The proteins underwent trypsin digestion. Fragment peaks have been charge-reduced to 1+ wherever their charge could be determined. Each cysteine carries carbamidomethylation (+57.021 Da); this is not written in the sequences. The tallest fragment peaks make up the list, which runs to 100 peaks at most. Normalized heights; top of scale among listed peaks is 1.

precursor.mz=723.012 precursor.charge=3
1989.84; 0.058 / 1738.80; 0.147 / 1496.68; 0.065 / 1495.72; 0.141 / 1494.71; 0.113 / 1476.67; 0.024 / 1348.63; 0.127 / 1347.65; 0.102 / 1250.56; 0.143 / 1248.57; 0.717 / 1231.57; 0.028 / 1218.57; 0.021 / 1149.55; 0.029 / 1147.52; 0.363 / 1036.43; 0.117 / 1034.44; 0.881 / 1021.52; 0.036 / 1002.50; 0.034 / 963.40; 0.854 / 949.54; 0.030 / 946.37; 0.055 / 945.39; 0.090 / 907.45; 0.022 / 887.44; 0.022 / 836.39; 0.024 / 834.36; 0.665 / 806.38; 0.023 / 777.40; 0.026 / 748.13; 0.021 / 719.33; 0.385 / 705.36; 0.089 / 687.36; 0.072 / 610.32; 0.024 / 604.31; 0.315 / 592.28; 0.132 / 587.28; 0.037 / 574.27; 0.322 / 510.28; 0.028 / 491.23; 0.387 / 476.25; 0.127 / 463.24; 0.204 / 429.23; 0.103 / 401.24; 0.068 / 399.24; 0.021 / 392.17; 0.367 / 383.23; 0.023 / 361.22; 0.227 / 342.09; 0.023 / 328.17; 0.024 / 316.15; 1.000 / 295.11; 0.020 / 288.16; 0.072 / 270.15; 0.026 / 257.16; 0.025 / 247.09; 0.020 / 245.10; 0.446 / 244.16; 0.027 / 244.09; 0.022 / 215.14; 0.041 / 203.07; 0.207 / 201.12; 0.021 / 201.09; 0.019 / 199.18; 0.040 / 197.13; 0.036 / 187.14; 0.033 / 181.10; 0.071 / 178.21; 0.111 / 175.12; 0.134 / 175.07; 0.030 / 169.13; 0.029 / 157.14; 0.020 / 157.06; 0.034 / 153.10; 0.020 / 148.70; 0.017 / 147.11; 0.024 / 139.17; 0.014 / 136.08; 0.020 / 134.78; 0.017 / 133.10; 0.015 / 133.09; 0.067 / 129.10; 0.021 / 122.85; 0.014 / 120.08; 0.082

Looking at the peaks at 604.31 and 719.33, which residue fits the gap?
The gap equals 115.02 and corresponds to aspartate (D), which has a residue mass of 115.03.

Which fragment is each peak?
y1 (175.12); y3 (361.22); y4 (476.25); y5 (604.31); y6 (719.33); y7 (834.36); y8 (963.40); y9 (1034.44); y10 (1147.52); y10^2 (574.27); y11 (1248.57); y12 (1347.65); y13 (1494.71); y15 (1738.80); b2 (203.07); b3 (316.15); b4 (429.23); y2-17 (257.16); y5-17 (587.28); y8-18 (945.39); y8-17 (946.37); b9-18 (1002.50); a2 (175.07); a3 (288.16); a4 (401.24); int TL-28 (187.14); int TL-18 (197.13); int AE (201.09); int VT (201.12); int TL (215.14); int DQ (244.09); int PM(ox) (245.10); int M(ox)F (295.11); int PM(ox)F (392.17); int PM(ox)FV (491.23); int PM(ox)FVT (592.28); int PM(ox)FVTL (705.36); Imm-F (120.08)

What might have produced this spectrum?
SDLIPM(ox)FVTLAEDDQDSVR
Assignment confidence: very strong, 99%
Other contenders: nothing close